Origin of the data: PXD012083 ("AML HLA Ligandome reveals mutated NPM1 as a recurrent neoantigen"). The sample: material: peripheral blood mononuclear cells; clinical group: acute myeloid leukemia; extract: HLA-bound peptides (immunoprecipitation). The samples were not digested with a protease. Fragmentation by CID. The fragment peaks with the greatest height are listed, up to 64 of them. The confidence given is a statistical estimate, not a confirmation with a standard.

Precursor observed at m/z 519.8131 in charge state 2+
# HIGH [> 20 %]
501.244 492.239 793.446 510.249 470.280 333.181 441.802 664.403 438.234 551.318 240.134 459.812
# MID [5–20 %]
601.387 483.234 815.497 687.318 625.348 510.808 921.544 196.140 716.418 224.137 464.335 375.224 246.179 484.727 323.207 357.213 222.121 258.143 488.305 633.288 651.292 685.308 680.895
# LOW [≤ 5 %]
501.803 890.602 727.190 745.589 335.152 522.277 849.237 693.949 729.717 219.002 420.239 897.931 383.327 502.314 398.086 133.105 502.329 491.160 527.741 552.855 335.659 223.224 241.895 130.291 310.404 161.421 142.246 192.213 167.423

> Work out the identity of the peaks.
ion	m/z
y(2) +KV	246.179
y(3) +E	375.224
y(4) +L	488.305
y(5) +L	601.387
b(4)	438.234
b(5) +L	551.318
b(6) +L	664.403
b(7) +E	793.446
b(8) +K	921.544
y(3)-H2O	357.213
parent-H2O++	510.808

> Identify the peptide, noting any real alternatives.
* PDPKLLEKV - very high, 99%

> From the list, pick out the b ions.
b4, b5, b6, b7 and b8.